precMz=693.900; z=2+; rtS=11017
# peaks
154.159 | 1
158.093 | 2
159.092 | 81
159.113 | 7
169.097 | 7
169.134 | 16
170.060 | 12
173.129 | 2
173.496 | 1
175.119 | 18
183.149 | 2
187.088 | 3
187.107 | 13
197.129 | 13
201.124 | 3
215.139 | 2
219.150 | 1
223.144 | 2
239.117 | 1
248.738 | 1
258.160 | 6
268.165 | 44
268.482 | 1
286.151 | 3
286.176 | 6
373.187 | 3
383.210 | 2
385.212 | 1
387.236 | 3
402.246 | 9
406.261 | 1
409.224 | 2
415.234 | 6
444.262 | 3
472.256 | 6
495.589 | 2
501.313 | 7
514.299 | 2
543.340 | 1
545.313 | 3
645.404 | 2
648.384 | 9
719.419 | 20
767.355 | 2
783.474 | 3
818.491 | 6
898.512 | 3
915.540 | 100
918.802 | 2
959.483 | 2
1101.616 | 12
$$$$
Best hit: VSVWPVAFVGGLR (very strong, 99%)
Modifications: none
Elemental formula: C67H103N17O15
Cleavages seen: 9 of 12
Measured neutral mass: 1385.785 Da
Stretches of unproven order: V1-S2, G10-L12
Peak identities:
| m/z | ion |
|---|---|
| 158.093 | y1-NH3 |
| 159.092 | Imm-W |
| 159.113 | a2 |
| 169.097 | b2-H2O |
| 169.134 | internal-PV-CO |
| 175.119 | y1 |
| 187.107 | b2 |
| 197.129 | internal-PV |
| 268.165 | b3-H2O |
| 286.176 | b3 |
| 373.187 | internal-SVW |
| 383.210 | internal-VWP |
| 402.246 | y4 |
| 415.234 | internal-PVAF |
| 444.262 | a4 |
| 472.256 | b4 |
| 501.313 | y5 |
| 514.299 | internal-PVAFV |
| 648.384 | y6 |
| 719.419 | y7 |
| 818.491 | y8 |
| 898.512 | y9-NH3 |
| 915.540 | y9 |
| 1101.616 | y10 |

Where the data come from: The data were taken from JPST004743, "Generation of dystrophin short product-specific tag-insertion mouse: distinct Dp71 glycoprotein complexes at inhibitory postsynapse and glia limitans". Organism of origin: Mus musculus. Peptides were generated by digestion with trypsin. Mass spectrometer Q Exactive, fragmentation HCD.